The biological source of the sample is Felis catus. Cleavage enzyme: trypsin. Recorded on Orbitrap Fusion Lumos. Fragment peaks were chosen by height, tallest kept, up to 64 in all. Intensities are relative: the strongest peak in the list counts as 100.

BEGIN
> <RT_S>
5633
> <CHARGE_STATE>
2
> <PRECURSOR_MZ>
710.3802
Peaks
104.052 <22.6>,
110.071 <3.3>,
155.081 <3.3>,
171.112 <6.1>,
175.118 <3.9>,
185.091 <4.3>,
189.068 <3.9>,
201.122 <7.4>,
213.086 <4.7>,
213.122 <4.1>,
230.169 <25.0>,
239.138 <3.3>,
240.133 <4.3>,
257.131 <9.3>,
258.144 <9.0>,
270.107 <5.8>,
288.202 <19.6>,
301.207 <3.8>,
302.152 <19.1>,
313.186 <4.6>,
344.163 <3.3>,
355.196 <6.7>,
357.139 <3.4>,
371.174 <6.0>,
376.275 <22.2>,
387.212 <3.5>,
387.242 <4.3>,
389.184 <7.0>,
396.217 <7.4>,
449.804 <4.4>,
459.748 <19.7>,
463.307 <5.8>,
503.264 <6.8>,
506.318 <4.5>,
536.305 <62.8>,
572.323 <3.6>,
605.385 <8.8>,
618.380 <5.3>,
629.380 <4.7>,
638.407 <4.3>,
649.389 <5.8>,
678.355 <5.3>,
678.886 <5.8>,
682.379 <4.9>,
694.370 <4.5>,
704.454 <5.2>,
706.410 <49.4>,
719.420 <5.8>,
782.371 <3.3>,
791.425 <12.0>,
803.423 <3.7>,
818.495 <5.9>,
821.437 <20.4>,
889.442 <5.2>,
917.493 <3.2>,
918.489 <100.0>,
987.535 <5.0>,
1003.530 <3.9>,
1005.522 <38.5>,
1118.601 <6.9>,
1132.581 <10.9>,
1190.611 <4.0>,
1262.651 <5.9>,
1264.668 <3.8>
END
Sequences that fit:
1. LGMLSPDGIC[Carbamidomethyl]K[TMT6plex] 0.99
Formula: C58[13C]4H107N14[15N]O18S2
Calculated monoisotopic mass: 1418.7464 Da
Matched intensity: 65%
Bond coverage: 9 of 10
Source protein: Fatty acid synthase (FASN, A0ABI7YDG3)
Position in protein: 356-366
Fragment assignments: {"376.275": "y1+", "536.305": "y2+", "649.389": "y3+", "706.410": "y4+", "821.437": "y5+", "918.489": "y6+", "459.748": "y6++", "1005.522": "y7+", "503.264": "y7++", "1118.601": "y8+", "171.112": "b2+", "302.152": "b3+", "803.423": "y5-H2O+", "185.091": "SP internal", "189.068": "GM internal", "201.122": "LS internal", "213.086": "PD internal", "270.107": "PDG internal", "357.139": "SPDG internal", "389.184": "GMLS internal", "104.052": "imm M", "230.169": "tag ion"}